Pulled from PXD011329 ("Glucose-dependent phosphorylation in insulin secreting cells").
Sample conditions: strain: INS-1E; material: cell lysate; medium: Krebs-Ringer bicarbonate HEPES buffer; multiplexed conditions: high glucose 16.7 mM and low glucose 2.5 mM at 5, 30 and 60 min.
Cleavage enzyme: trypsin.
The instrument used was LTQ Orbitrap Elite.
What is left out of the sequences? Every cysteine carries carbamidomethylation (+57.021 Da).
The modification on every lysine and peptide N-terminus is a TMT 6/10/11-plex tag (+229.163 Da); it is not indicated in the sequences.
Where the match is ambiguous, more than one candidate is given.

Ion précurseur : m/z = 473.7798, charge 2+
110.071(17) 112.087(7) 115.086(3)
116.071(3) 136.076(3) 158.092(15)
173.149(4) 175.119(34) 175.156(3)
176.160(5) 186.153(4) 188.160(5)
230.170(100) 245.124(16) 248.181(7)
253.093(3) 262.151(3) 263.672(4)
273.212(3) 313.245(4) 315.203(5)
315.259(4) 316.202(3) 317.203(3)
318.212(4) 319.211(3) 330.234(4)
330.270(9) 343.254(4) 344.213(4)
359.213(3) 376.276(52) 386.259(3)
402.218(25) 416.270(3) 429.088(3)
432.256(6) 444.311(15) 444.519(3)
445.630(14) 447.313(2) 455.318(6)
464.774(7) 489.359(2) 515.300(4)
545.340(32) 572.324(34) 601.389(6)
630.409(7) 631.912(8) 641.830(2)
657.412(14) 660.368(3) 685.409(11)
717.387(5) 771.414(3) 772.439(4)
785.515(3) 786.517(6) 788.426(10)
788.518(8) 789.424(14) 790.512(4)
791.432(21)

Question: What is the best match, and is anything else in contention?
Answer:
1. GDIGLSR | highly likely
2. GDLGLSR | less likely
These differ only by I and L, which have the same mass.

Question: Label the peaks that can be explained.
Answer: 230.170 -> whole tag | 175.119 -> y1 | 572.324 -> b4 | 545.340 -> y5 | 402.218 -> b2 | 245.124 -> y2-NH3 | 158.092 -> y1-NH3 | 657.412 -> a5 | 685.409 -> b5 | 112.087 -> immonium R-NH3 | 464.774 -> prec-H2O++ | 432.256 -> y4 | 772.439 -> b6 | 515.300 -> b3 | 262.151 -> y2 | 660.368 -> y6